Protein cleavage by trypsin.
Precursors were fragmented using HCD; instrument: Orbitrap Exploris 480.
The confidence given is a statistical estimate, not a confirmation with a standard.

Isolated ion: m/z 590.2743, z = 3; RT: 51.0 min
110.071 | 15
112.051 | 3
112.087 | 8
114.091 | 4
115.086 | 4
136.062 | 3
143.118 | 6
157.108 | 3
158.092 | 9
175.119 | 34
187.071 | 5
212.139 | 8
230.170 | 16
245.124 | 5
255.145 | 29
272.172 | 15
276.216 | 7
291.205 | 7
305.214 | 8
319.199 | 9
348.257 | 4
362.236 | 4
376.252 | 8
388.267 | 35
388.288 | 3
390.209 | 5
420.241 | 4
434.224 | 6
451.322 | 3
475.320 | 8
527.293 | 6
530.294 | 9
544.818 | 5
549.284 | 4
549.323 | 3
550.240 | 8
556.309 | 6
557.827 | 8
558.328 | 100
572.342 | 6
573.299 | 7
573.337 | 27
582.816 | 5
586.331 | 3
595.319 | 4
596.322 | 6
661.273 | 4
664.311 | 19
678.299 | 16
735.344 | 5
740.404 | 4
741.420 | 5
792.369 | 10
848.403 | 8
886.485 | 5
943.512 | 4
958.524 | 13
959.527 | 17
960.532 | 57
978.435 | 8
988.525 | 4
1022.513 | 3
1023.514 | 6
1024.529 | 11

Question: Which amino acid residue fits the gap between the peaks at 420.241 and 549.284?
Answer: The interval measures 129.043 and matches glutamate (E), residue mass 129.043.

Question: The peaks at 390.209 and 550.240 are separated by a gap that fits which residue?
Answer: It works out to 160.031, which fits cysteine (C) with carbamidomethylation (residue mass 160.031).

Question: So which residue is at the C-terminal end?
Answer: Arginine, symbol R.

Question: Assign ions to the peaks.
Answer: y_1 (175.119), y_3 (390.209), y_4 (550.240), y_5 (678.299), y_7 (848.403), b_1 (420.241), b_2 (549.284), b_3 (664.311), b_4 (735.344), b_5 (792.369), b_7 (978.435), y_1-18 (157.108), y_1-17 (158.092), y_5-17 (661.273), Imm-R-17 (112.087), intact tag (305.214)

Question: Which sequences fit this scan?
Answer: (+304.21)-DEDAGEGIQC(+57.02)SQR
How sure: 0.99

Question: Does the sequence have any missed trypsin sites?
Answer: None.